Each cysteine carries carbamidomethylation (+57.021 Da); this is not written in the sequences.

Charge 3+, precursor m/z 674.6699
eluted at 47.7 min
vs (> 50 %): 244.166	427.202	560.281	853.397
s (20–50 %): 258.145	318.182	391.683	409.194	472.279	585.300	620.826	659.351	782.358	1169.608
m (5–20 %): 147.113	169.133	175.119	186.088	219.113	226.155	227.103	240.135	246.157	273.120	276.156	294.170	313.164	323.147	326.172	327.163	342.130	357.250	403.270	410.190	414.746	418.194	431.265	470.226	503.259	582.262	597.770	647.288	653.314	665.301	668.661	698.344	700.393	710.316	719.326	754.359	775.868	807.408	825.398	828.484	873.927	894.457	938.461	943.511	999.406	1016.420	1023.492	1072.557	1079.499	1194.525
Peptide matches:
* HRDPFEAPEDKDLPVEK: 99%
Modifications: none | Formula: C89H136N24O30 | Calculated monoisotopic mass: 2020.9854 Da
Fragment matches: 147.113 is y1, 227.103 is internal-PE, 258.145 is y2-H2O, 276.156 is y2, 294.170 is b2, 326.172 is internal-DLP, 327.163 is b5^2, 342.130 is internal-PED, 391.683 is b6^2, 409.194 is b3, 414.746 is y7^2, 418.194 is b7-H2O^2, 427.202 is b7^2, 470.226 is internal-PEDK, 472.279 is y4, 585.300 is y10^2, 597.770 is b10^2, 620.826 is y11^2, 653.314 is b5, 668.661 is parent-H2O^3, 700.393 is y6, 710.316 is b12-H2O^2, 719.326 is b12^2, 775.868 is b13^2, 782.358 is b6, 807.408 is y14^2, 825.398 is a7, 828.484 is y7, 853.397 is b7, 873.927 is b15^2, 938.461 is b16^2, 943.511 is y8, 1072.557 is y9, 1079.499 is b9, 1169.608 is y10, 1194.525 is b10

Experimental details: The sample comes from Homo sapiens. The sample: treatment: SP1 motif DNA; method: label-free. Digestion enzyme: trypsin. Fragmentation type: HCD.